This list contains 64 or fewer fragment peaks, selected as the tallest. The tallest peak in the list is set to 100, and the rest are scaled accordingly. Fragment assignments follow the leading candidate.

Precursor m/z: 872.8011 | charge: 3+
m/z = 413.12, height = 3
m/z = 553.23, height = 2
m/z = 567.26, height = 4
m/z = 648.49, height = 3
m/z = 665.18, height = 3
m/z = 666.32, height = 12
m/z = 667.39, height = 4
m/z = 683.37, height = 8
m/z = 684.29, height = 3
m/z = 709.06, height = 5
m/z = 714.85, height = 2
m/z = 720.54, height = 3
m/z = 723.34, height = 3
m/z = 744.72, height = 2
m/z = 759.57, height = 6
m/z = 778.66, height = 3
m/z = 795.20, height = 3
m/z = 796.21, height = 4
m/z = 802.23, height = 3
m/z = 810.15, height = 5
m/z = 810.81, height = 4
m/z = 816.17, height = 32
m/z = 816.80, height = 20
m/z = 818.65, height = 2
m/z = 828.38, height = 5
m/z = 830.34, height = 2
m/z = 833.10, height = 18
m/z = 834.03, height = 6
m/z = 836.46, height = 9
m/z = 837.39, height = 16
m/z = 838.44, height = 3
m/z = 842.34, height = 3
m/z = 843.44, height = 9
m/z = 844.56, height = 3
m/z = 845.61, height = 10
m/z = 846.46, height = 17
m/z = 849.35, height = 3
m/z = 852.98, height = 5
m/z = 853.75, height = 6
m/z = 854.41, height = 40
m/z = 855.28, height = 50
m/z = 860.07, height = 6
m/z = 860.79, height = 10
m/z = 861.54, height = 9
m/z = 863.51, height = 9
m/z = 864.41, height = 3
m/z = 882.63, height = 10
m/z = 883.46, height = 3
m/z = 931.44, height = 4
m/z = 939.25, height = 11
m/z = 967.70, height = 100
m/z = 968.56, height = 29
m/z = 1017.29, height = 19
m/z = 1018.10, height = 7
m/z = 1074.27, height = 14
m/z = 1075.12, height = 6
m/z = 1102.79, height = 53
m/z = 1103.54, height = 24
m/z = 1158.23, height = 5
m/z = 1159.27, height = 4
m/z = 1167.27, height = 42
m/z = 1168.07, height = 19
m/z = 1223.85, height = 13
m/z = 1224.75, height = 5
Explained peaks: {"413.12": "b_4", "567.26": "b_6-NH3", "666.32": "b_7-NH3", "667.39": "b_7-NH3 isotope", "683.37": "b_7", "684.29": "b_7 isotope", "709.06": "y_13++", "723.34": "b_8-NH3", "759.57": "y_14++", "816.17": "y_23+++", "833.10": "y_15++", "836.46": "b_9-NH3", "882.63": "y_16++", "939.25": "y_17++", "967.70": "y_18++", "1017.29": "y_19++", "1074.27": "y_20++", "1102.79": "y_21++", "1167.27": "y_22++", "1223.85": "y_23++"}
Top candidate: GLLEGNVGIVFTNGDLSQVKDEIAK (very high)
Modifications: none
Elemental formula: C115H190N30O39
Monoisotopic mass: 2615.3806 Da
Precursor mass error: +0.3 ppm
Explained intensity: 49%
Backbone bonds with an ion: 11 of 24
Measured neutral mass: 2615.381 Da
Order not fixed by the main ion series: G1-L2, N13-K25

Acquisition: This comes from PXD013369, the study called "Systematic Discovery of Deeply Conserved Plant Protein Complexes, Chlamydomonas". Taxon: Chlamydomonas reinhardtii. Sample conditions: run type: fraction series; strain: UTEX 2337 (cell wall-less); material: whole cells; extract: nuclear extract (CelLytic PN kit); method: size exclusion fractionation (BioSep-SEC-s4000), Orbitrap Fusion; fraction: 14. The peptides result from digestion with trypsin. Expect fragment mass errors of up to 0.5 m/z.